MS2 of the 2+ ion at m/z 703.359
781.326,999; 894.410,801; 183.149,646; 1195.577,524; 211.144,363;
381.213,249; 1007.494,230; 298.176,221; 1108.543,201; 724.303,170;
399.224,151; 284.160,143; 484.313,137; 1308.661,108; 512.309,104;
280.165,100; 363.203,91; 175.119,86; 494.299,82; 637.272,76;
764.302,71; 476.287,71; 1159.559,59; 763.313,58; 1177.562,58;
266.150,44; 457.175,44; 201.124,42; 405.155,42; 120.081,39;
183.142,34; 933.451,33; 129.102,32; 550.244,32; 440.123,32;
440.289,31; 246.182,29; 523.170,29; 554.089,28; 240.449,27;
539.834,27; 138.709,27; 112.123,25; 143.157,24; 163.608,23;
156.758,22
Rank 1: PLSTLIGSSQSC[+57.0215]R (confidence 0.99)
PTMs: carbamidomethylation on C12
Calculated monoisotopic mass: 1404.7031 Da
Labelled peaks: {"y1": 175.12, "a2": 183.15, "internal LS": 201.12, "b2": 211.14, "b3-H2O": 280.17, "b3": 298.18, "b4-H2O": 381.21, "b4": 399.22, "y3-NH3": 405.16, "a5": 484.31, "b5-H2O": 494.30, "b5": 512.31, "y4": 550.24, "y5": 637.27, "y6": 724.30, "y7-H2O": 763.31, "y7-NH3": 764.30, "y7": 781.33, "y8": 894.41, "y9": 1007.49, "y10": 1108.54, "y11-H2O": 1177.56, "y11": 1195.58, "y12": 1308.66}

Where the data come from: Proteolysis was carried out with trypsin. What were the spectra measured on? Q Exactive.